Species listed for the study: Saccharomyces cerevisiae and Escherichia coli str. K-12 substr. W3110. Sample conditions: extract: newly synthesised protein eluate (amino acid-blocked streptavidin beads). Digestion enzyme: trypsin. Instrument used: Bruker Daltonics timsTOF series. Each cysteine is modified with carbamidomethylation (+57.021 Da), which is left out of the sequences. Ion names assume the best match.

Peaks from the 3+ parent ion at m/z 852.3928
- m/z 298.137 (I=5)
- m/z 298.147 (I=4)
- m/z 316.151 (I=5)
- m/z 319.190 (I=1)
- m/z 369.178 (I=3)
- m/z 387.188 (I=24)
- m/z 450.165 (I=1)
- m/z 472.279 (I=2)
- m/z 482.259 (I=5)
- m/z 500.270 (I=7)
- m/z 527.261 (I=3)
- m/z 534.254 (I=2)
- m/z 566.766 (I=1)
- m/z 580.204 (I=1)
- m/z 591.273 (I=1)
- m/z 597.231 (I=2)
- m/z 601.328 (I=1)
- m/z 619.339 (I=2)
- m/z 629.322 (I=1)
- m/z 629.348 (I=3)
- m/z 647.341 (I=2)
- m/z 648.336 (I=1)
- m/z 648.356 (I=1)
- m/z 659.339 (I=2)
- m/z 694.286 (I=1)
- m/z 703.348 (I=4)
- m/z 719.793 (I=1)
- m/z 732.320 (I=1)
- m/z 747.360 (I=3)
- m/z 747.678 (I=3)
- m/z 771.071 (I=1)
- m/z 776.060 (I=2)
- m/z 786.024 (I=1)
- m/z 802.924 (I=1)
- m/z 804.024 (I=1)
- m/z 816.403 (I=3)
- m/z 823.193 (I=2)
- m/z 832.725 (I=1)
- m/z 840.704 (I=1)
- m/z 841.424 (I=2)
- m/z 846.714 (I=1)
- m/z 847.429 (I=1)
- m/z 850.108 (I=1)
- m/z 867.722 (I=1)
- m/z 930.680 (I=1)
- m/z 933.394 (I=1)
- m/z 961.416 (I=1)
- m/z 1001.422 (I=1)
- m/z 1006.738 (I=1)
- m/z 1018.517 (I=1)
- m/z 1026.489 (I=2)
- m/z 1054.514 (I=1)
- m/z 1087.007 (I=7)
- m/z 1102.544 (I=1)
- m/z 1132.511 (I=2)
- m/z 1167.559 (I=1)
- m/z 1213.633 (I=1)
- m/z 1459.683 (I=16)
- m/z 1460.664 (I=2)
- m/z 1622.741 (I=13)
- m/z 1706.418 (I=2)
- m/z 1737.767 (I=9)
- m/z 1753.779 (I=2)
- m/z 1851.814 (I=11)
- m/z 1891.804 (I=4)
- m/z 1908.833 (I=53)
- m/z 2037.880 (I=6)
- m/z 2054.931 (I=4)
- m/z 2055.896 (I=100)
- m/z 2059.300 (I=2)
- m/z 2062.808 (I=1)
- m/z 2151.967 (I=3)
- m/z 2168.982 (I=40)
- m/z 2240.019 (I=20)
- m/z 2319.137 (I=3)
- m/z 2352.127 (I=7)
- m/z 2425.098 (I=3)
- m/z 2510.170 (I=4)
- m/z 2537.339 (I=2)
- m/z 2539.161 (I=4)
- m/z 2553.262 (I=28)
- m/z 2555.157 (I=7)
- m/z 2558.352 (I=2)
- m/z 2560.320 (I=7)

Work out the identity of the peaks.
  703.348 y5
  566.766 y10++
  1459.683 y13 +PTE
  1622.741 y14 +Y
  1737.767 y15 +D
  1851.814 y16 +N
  1908.833 y17 +G
  2055.896 y18 +F
  2168.982 y19 +I
  2240.019 y20 +A
  316.151 b3 +DSL
  387.188 b4 +A
  500.270 b5 +I
  647.341 b6 +F
  841.424 y7-H2O
  1891.804 y17-NH3
  2037.880 y18-H2O
  2151.967 y19-NH3
  298.137 b3-H2O
  369.178 b4-H2O
  482.259 b5-H2O
  629.322 b6-H2O
  472.279 a5
  619.339 a6
  846.714 p-NH3+++
  2555.157 p

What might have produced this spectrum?
DSLAIFGNDYPTEDGTGVRDYIH 0.99

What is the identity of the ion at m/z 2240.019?
Assignment for m/z 2240.019: y20, i.e. the last 20 residues (AIFGNDYPTEDGTGVRDYIH), charge 1+.

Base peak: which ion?
The m/z 2055.896 peak is y18, meaning the last 18 residues (FGNDYPTEDGTGVRDYIH), charge 1+.